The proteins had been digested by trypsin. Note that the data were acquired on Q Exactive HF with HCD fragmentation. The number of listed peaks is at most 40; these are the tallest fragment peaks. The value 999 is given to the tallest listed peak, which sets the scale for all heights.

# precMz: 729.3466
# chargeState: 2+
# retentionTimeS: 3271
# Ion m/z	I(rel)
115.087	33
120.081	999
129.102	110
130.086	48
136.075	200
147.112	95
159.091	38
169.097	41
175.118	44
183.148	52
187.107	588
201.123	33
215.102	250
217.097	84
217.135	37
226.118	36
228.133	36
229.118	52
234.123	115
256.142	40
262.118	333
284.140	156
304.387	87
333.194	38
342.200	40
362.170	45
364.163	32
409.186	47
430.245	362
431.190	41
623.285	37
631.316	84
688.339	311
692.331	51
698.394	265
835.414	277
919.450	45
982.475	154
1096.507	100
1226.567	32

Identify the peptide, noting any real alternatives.
- DVFNFFGGGSPWK - high

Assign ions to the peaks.
- 120.081: imm. F
- 187.107: a2
- 430.245: y3
- 262.118: internal FN
- 688.339: y7
- 835.414: y8
- 215.102: b2
- 284.140: internal PW
- 982.475: y9
- 234.123: internal FN-CO
- 129.102: y1-H2O
- 1096.507: y10
- 147.112: y1
- 631.316: y6
- 130.086: y1-NH3
- 409.186: internal FNF
- 362.170: b3
- 256.142: internal PW-CO
- 159.091: imm. W
- 333.194: y2
- 623.285: b5
- 1226.567: y11-NH3

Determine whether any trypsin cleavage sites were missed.
None.

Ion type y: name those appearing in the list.
y1, y2, y3, y6, y7, y8, y9 and y10.

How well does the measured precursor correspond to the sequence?
m/z calculated: 729.3461. Resulting error: +0.8 ppm.

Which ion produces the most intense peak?
The m/z 120.081 peak is imm. F, meaning the immonium ion of phenylalanine.